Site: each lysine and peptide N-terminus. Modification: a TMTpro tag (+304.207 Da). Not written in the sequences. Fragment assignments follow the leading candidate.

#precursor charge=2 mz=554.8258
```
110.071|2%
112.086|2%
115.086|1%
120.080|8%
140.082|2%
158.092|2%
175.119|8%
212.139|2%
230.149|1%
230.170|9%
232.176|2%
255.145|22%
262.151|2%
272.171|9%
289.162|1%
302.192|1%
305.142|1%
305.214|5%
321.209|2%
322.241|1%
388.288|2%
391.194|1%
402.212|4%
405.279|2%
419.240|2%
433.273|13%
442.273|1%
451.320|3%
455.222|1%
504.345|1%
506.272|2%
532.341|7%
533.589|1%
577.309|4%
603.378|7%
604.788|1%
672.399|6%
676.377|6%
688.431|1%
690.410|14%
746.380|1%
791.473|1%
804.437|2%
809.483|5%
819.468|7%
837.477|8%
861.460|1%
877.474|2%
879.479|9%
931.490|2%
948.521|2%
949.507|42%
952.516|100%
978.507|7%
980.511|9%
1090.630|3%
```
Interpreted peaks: 175.119 y1+ +R, 272.171 y2+ +P, 419.240 y3+ +F, 506.272 y4+ +S, 676.377 y6+ +GL, 433.273 b1+ +Q, 603.378 b3+ +GL, 690.410 b4+ +S, 837.477 b5+ +F, 158.092 y1-NH3+, 255.145 y2-NH3+, 402.212 y3-NH3+, 672.399 b4-H2O+, 819.468 b5-H2O+, 405.279 a1+, 809.483 a5+, 112.086 immonium R-NH3, 120.080 immonium F, 305.214 tag ion
Likeliest peptide: QGLSFPR
Reliability: 99%
Modifications: only the fixed ones
Molecular formula: C44[13C]7H82N12[15N]2O13
Share of listed intensity explained: 36%
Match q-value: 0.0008

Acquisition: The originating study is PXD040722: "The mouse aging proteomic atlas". Sample organism: Mus musculus. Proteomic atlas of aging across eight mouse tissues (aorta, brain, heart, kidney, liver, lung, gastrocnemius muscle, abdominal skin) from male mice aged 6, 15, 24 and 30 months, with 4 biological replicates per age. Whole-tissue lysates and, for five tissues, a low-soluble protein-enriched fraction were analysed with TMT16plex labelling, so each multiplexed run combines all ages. The sample: strain: C57BL/6J; genotype: wild type; mixed in run: ages 6, 15, 24 and 30 months. Cleaved with trypsin. Data were collected on Orbitrap Fusion Lumos.